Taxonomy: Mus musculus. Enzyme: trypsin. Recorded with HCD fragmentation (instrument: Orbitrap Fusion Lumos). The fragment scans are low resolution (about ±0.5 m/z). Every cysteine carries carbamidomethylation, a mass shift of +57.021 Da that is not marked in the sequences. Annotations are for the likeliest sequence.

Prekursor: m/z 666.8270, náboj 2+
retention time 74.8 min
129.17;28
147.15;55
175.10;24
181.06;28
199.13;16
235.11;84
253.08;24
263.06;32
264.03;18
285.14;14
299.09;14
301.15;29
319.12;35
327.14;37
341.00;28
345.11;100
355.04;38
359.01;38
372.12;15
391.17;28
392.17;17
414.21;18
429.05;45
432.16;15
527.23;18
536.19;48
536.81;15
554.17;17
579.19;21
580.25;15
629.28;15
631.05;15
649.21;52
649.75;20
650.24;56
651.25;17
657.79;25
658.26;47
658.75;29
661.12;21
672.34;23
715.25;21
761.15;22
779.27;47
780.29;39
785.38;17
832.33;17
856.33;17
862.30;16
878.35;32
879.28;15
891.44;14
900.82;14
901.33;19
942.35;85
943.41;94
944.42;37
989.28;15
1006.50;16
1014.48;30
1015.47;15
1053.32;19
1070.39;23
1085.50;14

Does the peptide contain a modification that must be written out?
No modification to report.

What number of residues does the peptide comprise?
13 residues long.

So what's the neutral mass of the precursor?
Subtract 1.00728 from the m/z and multiply the result by 2: 1331.639 Da.

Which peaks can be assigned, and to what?
y1	147.15
y4	414.21
y6	672.34
y7	785.38
y8	856.33
y8²⁺	429.05
y9	943.41
y10	1014.48
y11	1085.50
b3	319.12
b7	661.12
y1-H2O	129.17
b3-H2O	301.15
b4-H2O	372.12
b9-H2O	901.33
prec-H2O²⁺	657.79
y9 13C	944.42
y10 13C	1015.47

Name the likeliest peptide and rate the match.
CSAASALEEPAVK
Estimated probability: 99%

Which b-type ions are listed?
b3 and b7.

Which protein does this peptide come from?
Remodeling and spacing factor 1 (Rsf1, E9PWW9), residues 270 to 282.

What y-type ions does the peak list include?
y1, y4, y6, y7, y8, y9, y10 and y11.